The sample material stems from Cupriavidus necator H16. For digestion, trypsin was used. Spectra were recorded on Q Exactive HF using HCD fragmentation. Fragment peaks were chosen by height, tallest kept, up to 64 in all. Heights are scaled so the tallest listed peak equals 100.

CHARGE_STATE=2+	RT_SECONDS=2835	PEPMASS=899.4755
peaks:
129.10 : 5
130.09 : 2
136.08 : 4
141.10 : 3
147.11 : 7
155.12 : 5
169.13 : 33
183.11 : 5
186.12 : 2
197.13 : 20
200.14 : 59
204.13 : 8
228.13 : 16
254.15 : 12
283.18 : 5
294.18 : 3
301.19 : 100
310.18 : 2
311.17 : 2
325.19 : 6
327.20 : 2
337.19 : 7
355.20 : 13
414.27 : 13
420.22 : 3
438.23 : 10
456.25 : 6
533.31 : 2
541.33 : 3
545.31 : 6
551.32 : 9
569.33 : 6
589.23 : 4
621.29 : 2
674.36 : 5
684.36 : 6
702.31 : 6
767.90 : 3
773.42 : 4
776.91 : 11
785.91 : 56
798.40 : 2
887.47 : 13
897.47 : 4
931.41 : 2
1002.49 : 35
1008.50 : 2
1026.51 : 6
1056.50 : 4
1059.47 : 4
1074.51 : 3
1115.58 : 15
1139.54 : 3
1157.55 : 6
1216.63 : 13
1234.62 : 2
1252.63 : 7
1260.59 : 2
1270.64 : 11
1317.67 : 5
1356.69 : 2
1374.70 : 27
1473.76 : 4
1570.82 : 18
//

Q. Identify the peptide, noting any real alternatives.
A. NIPVGTTIN(deam)NVEMLPGK
Posterior probability: 98%

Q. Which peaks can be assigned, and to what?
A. y1 (147.11), y2 (204.13), y3 (301.19), y4 (414.27), y5 (545.31), y6 (674.36), y7 (773.42), y8 (887.47), y9 (1002.49), y10 (1115.58), y11 (1216.63), y12 (1317.67), y13 (1374.70), y14 (1473.76), y15 (1570.82), y15++ (785.91), b2 (228.13), b3 (325.19), y1-H2O (129.10), y1-NH3 (130.09), y2-H2O (186.12), y3-H2O (283.18), y13-H2O (1356.69), y15-H2O++ (776.91), b10-NH3 (1008.50), a2 (200.14), internal PV-CO (169.13), internal PV (197.13), internal PVG (254.15), internal PVGT (355.20), internal PVGTT (456.25), internal PVGTTI (569.33)

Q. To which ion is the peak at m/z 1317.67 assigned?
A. m/z 1317.67 corresponds to y12, i.e. the last 12 residues (TTINNVEMLPGK), charge 1+.

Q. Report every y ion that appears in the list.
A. y1, y2, y3, y4, y5, y6, y7, y8, y9, y10, y11, y12, y13, y14 and y15.